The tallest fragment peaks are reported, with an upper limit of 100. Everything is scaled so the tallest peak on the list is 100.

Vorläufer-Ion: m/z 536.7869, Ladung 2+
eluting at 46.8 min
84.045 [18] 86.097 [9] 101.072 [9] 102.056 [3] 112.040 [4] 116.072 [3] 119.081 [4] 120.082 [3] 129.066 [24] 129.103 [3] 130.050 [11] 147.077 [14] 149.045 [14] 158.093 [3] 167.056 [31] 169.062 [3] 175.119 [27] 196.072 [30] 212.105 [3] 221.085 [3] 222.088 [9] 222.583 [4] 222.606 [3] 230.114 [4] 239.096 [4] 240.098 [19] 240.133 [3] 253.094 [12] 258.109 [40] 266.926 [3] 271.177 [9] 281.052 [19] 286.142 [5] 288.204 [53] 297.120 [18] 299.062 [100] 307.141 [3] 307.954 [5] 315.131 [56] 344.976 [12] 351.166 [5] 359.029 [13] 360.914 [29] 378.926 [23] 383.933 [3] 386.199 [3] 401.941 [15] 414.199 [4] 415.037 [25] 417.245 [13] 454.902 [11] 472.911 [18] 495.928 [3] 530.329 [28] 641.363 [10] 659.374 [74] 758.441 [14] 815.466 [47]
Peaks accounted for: 175.119 is y1 +R; 288.204 is y2 +I; 417.245 is y3 +E; 530.329 is y4 +L; 659.374 is y5 +E; 758.441 is y6 +V; 815.466 is y7 +G; 130.050 is b1 +(+27.99)-T; 258.109 is b2 +Q; 315.131 is b3 +G; 414.199 is b4 +V; 158.093 is y1-NH3; 271.177 is y2-NH3; 641.363 is y5-H2O; 240.098 is b2-H2O; 297.120 is b3-H2O; 102.056 is a1; 230.114 is a2; 286.142 is int. GVE; 84.045 is immonium E-H2O; 86.097 is immonium L/I; 101.072 is immonium Q
Top candidate: (+27.99)-TQGVELEIR (confidence 85%)
PTMs: formylation on the N-terminus; Elemental formula: C45H77N13O17; Calculated monoisotopic mass: 1071.5560 Da; Precursor mass error: +3.0 ppm; Bond coverage: 8 of 8; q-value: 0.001; Measured neutral mass: 1071.559 Da; Residues whose order the peaks leave open: none

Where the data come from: Proteins were digested with trypsin. Ion dissociation was performed by HCD.